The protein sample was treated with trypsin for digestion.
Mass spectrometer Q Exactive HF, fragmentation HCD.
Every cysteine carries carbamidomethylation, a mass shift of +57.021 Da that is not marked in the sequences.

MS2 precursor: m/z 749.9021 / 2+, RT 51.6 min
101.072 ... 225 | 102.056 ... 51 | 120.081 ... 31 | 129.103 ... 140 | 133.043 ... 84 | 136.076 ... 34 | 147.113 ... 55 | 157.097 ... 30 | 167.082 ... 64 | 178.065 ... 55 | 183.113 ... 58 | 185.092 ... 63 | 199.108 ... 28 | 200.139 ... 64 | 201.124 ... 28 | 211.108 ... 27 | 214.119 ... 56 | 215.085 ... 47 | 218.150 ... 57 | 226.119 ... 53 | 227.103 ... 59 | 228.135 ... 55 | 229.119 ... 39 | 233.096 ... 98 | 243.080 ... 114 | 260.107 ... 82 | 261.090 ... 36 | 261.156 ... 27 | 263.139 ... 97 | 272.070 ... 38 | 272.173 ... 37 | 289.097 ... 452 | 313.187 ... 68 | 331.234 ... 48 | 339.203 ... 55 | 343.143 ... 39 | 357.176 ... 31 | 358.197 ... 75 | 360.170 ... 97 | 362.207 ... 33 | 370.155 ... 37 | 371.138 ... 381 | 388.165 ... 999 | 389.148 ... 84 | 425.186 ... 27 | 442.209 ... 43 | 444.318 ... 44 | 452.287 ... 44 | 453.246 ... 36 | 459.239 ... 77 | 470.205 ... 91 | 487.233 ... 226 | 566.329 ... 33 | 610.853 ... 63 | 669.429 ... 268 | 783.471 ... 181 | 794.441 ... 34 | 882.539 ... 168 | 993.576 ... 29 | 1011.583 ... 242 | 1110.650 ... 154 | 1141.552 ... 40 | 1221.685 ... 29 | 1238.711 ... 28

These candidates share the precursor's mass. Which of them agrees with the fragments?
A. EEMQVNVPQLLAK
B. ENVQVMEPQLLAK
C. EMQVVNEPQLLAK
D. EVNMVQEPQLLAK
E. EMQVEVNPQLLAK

Answer: E

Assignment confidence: very strong
Peak identities:
ion	m/z
b3-18	371.138
y6	669.429
y9	1011.583
immonium Q	101.072
y7	783.471
y8	882.539
y10	1110.650
y1-18	129.103
b2-18	243.080
a2	233.096
b4-18	470.205
b3	389.148
y2-18	200.139
y11-18^2	610.853
y2	218.150
y1	147.113
int. PQL	339.203
a1	102.056
y3	331.234
y4	444.318
int. PQLL	452.287
int. NPQL	453.246
b2	261.090
int. QVE	357.176
y11-17	1221.685
y9-18	993.576
y2-17	201.124
y11	1238.711